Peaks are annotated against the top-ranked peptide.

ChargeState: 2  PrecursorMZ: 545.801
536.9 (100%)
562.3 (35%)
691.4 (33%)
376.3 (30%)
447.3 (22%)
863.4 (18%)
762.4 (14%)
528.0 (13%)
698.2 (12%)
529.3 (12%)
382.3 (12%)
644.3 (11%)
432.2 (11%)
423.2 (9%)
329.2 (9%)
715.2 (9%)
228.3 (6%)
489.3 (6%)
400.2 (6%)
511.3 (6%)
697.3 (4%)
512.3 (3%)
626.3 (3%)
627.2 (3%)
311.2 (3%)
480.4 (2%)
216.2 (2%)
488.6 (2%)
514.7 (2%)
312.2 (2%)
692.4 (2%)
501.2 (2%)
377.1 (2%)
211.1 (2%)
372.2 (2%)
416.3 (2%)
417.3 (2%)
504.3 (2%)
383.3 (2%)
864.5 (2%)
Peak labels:
b2-NH3 211.1
b2 228.3
b3-H2O 311.2
b3 329.2
y1 376.3
b4 400.2
y6(2+) 432.2
y2 447.3
y7-H2O(2+) 480.4
y7(2+) 489.3
b5-H2O 511.3
b5 529.3
p-H2O(2+) 536.9
y3 562.3
b6-H2O 626.3
b6 644.3
y4 691.4
y4 isotope 692.4
b7-H2O 697.3
b7-NH3 698.2
b7 715.2
y5 762.4
y6 863.4
y6 isotope 864.5
Best match: LNTAEDAK(+229.16), 0.99
Formula: C43[13C]4H80N11[15N]O17
Monoisotopic mass: 1089.5869 Da
Matched intensity: 86%
Order not fixed by the main ion series: none

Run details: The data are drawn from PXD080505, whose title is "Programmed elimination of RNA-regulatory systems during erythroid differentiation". Organisms in this study: Homo sapiens and Mus musculus. Sample details: material: sorted blood reticulocytes; method: TMT multiplexed, SPS-MS3 with FAIMS; fraction: BPRP fraction 04. Digested with trypsin. Method used for fragmentation: CID. Fragment tolerance: 0.5 m/z.